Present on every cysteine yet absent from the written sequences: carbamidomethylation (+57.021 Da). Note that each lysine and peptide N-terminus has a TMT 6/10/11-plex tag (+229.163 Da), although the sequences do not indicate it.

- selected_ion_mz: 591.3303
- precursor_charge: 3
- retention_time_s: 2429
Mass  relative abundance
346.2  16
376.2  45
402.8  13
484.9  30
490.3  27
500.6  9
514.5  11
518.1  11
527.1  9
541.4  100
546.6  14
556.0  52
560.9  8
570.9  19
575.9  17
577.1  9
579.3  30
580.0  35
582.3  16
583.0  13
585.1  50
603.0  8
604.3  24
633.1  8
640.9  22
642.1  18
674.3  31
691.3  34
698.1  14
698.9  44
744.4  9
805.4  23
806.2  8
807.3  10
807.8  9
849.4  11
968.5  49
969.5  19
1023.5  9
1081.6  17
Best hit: AIEN(+0.98)FYISNNK [0.90]
Modified residues: deamidation on N4
Precursor error: +7.5 ppm
Bonds covered: 6 of 10
Source protein: Aspartate ammonia-lyase (aspA, Q8XDS0)
Protein positions: 30-40
Taxon: Escherichia coli
Precursor neutral mass: 1770.969 Da
Order taken from the database: A1-F5
Labelled peaks: 346.2: y4++ | 376.2: y1+ | 402.8: y5++ | 484.9: b6++ | 490.3: y2+ | 541.4: b7++ | 575.9: b8-H2O++ | 604.3: y3+ | 674.3: y4-NH3+ | 691.3: y4+ | 698.9: b10++ | 805.4: b5+ | 806.2: b5+ isotope | 968.5: b6+ | 969.5: b6+ isotope | 1081.6: b7+

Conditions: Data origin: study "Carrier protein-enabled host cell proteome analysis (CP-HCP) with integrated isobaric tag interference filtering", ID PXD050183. The analysed material came from Escherichia coli. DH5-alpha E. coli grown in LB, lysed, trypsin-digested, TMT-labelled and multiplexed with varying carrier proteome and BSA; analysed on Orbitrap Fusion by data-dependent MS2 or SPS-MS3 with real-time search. The sample: strain: DH5-alpha; material: cell lysate digest; medium: LB broth. The proteins underwent trypsin digestion. Fragmentation by CID; spectra measured on Orbitrap Fusion. MS2 resolution: low (0.5 m/z tolerance).